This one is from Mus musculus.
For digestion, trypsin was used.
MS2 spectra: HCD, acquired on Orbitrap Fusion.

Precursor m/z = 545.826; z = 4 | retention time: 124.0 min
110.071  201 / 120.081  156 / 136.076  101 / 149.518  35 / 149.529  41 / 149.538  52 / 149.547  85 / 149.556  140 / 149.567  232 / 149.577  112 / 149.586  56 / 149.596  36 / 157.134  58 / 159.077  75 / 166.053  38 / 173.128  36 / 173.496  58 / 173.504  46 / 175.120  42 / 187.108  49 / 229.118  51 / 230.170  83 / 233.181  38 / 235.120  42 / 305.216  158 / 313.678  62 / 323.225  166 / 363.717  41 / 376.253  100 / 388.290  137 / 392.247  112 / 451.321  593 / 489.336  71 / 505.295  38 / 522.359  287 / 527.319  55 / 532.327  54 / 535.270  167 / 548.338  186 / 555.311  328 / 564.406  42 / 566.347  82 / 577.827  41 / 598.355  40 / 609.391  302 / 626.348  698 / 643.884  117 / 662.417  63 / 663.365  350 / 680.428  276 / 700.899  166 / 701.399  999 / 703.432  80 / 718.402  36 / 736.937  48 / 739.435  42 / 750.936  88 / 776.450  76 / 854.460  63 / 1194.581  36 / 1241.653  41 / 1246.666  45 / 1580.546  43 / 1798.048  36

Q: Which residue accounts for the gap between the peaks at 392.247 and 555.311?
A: The interval measures 163.064 and matches tyrosine (Y), residue mass 163.063.

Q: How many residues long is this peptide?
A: A total of 12 residues.

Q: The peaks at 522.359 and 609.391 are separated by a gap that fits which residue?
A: Spacing 87.032 -> serine (S), residue mass 87.032.

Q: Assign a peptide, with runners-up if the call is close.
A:
1. [+304.2071]-SYALDK[+304.2071]DVASAK[+304.2071] - 99%

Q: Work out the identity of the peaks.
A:
136.076  immonium Y
159.077  int(AS)
229.118  int(LD)
305.216  tag ion
392.247  b1
451.321  y1
522.359  y2
527.319  a2
548.338  int(DK[+304.2071])
555.311  b2
598.355  a3
609.391  y3
626.348  b3
643.884  b6 2+
662.417  y4-H2O
663.365  int(DK[+304.2071]D)
680.428  y4
701.399  b7 2+
739.435  b4
750.936  b8 2+
776.450  int(LDK[+304.2071]D)
854.460  b5

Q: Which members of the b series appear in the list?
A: b1, b2, b3, b4, b5, b6, b7 and b8.

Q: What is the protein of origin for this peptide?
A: Leucine-rich PPR motif-containing protein, mitochondrial (Lrpprc, Q6PB66), residues 1325 to 1336.

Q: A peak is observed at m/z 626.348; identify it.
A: At m/z 626.348 the ion is b3, which denotes the first 3 residues (SYA), charge 1+.